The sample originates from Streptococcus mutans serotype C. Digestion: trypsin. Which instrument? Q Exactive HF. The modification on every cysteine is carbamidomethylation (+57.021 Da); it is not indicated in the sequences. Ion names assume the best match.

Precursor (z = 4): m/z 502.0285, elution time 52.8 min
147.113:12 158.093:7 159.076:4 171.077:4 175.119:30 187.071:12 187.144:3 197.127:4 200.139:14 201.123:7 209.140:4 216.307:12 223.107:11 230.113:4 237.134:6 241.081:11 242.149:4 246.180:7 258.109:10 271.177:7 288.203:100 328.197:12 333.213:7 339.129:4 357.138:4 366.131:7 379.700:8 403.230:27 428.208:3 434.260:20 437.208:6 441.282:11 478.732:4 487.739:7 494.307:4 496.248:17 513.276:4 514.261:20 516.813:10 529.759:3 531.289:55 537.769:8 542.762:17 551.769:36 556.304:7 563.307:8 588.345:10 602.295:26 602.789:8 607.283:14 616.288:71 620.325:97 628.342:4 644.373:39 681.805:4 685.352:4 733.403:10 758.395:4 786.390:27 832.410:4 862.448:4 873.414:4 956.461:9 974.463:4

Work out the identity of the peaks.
[(147.113, "y1 +K"), (246.180, "y2 +V"), (333.213, "y3 +S"), (434.260, "y4 +T"), (563.307, "y5 +E"), (620.325, "y6 +G"), (733.403, "y7 +I"), (862.448, "y8 +E"), (200.139, "b2 +AK"), (328.197, "b3 +Q"), (441.282, "b4 +L"), (588.345, "b5 +F"), (628.342, "b11-NH3++")]

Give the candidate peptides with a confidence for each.
AKQLFKEGLQEIGETSVK
Certainty: confident
Alternatives: none

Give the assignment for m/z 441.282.
The peak at m/z 441.282 is the ion b4, which here means the first 4 residues (AKQL), charge 1+.